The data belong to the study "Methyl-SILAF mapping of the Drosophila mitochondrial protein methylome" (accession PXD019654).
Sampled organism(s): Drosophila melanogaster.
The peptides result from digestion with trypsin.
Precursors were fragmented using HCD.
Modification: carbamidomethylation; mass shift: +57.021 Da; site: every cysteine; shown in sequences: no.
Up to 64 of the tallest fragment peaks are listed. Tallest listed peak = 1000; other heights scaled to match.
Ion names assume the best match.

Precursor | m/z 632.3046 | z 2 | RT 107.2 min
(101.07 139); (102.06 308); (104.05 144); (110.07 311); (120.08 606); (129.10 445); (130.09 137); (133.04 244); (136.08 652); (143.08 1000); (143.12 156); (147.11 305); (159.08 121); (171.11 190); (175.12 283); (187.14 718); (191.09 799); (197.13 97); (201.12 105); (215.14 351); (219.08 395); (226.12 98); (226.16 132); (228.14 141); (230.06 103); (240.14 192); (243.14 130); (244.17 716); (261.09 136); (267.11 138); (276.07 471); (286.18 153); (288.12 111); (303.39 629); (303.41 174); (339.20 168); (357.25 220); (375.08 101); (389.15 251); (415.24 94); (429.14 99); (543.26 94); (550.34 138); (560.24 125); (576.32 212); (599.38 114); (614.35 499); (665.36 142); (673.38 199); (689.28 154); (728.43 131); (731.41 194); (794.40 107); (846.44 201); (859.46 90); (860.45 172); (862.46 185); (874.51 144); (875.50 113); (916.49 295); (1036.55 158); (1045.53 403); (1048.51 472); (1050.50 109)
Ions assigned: 102.06 is immonium E, 104.05 is immonium M, 129.10 is y1-H2O, 130.09 is y1-NH3, 147.11 is y1, 191.09 is a2, 219.08 is b2, 226.16 is y2-H2O, 244.17 is y2, 357.25 is y3, 599.38 is y5, 728.43 is y6, 859.46 is y7, 916.49 is y8, 1045.53 is y9
Suggested sequence: SMEGMELELPK [0.99]
Modified residues: none
Chemical formula: C53H90N12O19S2
Calculated mass: 1262.5887 Da
Mass error: +4.7 ppm
Bonds covered: 8 of 10
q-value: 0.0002